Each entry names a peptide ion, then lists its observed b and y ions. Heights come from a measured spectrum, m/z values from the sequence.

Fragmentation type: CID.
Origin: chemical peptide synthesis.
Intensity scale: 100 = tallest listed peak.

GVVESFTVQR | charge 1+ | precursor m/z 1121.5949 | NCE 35
385.21 | 3 [b4],
402.25 | 3 [y3],
472.24 | 3 [b5],
503.29 | 5 [y4],
619.31 | 2 [b6],
650.36 | 6 [y5],
720.36 | 11 [b7],
737.39 | 100 [y6],
819.42 | 2 [b8],
866.44 | 3 [y7],
947.48 | 3 [b9],
965.51 | 3 [y8]

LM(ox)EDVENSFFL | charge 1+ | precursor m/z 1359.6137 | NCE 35
390.17 | 1 [b3],
426.24 | 2 [y3],
505.20 | 10 [b4],
604.26 | 10 [b5],
733.31 | 26 [b6],
756.36 | 13 [y6],
847.35 | 23 [b7],
855.42 | 8 [y7],
934.38 | 29 [b8],
970.45 | 1 [y8],
1081.45 | 73 [b9],
1099.49 | 13 [y9],
1228.52 | 100 [b10]

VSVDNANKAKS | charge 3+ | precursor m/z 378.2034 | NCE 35
187.11 | 13 [b2],
366.70 | 12 [y7²⁺],
424.22 | 12 [y8²⁺],
433.28 | 3 [y4],
473.75 | 97 [y9²⁺],
514.28 | 2 [b10²⁺],
517.27 | 100 [y10²⁺]

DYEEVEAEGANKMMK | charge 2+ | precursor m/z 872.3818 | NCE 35
278.15 | 4 [y2],
279.10 | 7 [b2],
390.20 | 3 [y7²⁺],
408.14 | 9 [b3],
409.19 | 11 [y3],
454.72 | 5 [y8²⁺],
490.24 | 2 [y9²⁺],
537.18 | 29 [b4],
554.76 | 3 [y10²⁺],
604.29 | 15 [y11²⁺],
636.25 | 11 [b5],
651.33 | 13 [y5],
668.29 | 13 [b12²⁺],
668.82 | 11 [y12²⁺],
722.37 | 13 [y6],
733.81 | 21 [b13²⁺],
765.29 | 21 [b6],
779.39 | 70 [y7],
799.33 | 30 [b14²⁺],
814.87 | 100 [y14²⁺],
836.33 | 31 [b7],
908.43 | 33 [y8],
965.37 | 12 [b8],
979.47 | 53 [y9],
1022.39 | 6 [b9],
1093.43 | 5 [b10],
1108.51 | 80 [y10],
1207.47 | 26 [b11],
1335.57 | 6 [b12],
1336.62 | 10 [y12],
1465.67 | 3 [y13],
1466.61 | 14 [b13],
1597.65 | 15 [b14]

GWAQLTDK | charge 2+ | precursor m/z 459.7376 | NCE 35
244.11 | 50 [b2],
262.14 | 6 [y2],
315.15 | 10 [b3],
338.19 | 1 [y6²⁺],
363.19 | 11 [y3],
431.23 | 4 [y7²⁺],
443.20 | 4 [b4],
476.27 | 10 [y4],
556.29 | 7 [b5],
604.33 | 24 [y5],
657.34 | 5 [b6],
675.37 | 100 [y6],
772.36 | 3 [b7]

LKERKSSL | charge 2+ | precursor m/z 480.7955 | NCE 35
219.13 | 12 [y2],
306.17 | 6 [y3],
328.22 | 4 [b5²⁺],
360.21 | 4 [y6²⁺],
371.23 | 2 [b3],
371.73 | 13 [b6²⁺],
415.25 | 100 [b7²⁺],
424.25 | 98 [y7²⁺],
434.26 | 2 [y4],
527.33 | 1 [b4],
590.36 | 1 [y5],
655.42 | 20 [b5],
742.46 | 7 [b6],
829.49 | 2 [b7],
847.50 | 4 [y7]

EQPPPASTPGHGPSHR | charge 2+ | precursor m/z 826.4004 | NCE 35
553.28 | 3 [y5],
600.80 | 3 [y12²⁺],
649.32 | 3 [y13²⁺],
697.85 | 100 [y14²⁺],
808.38 | 9 [b8],
844.42 | 6 [y8],
945.46 | 1 [y9],
1099.52 | 1 [b11],
1200.59 | 2 [y12],
1297.64 | 3 [y13],
1394.69 | 1 [y14]

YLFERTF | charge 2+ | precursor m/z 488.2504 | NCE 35
166.09 | 2 [y1],
267.13 | 1 [y2],
277.15 | 35 [b2],
350.18 | 5 [y5²⁺],
405.71 | 2 [b6²⁺],
423.24 | 5 [y3],
424.22 | 5 [b3],
552.28 | 12 [y4],
553.27 | 5 [b4],
699.35 | 100 [y5],
709.37 | 2 [b5],
810.41 | 4 [b6],
812.43 | 3 [y6]

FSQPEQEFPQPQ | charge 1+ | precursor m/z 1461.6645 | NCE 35
469.24 | 45 [y4],
589.26 | 21 [b5],
616.31 | 57 [y5],
717.32 | 5 [b6],
745.35 | 5 [y6],
846.36 | 24 [b7],
873.41 | 5 [y7],
993.43 | 100 [b8],
1090.48 | 17 [b9],
1099.51 | 71 [y9],
1218.54 | 64 [b10],
1227.56 | 5 [y10],
1315.60 | 5 [b11]

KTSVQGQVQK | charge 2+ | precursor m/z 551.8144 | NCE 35
230.15 | 2 [b2],
272.66 | 5 [b5²⁺],
275.17 | 14 [y2],
374.24 | 9 [y3],
414.73 | 2 [b8²⁺],
416.25 | 9 [b4],
437.24 | 7 [y8²⁺],
478.76 | 12 [b9²⁺],
487.77 | 14 [y9²⁺],
502.30 | 5 [y4],
544.31 | 58 [b5],
559.32 | 23 [y5],
601.33 | 14 [b6],
687.38 | 33 [y6],
729.39 | 9 [b7],
786.45 | 9 [y7],
828.46 | 26 [b8],
873.48 | 53 [y8],
956.52 | 35 [b9],
974.53 | 100 [y9]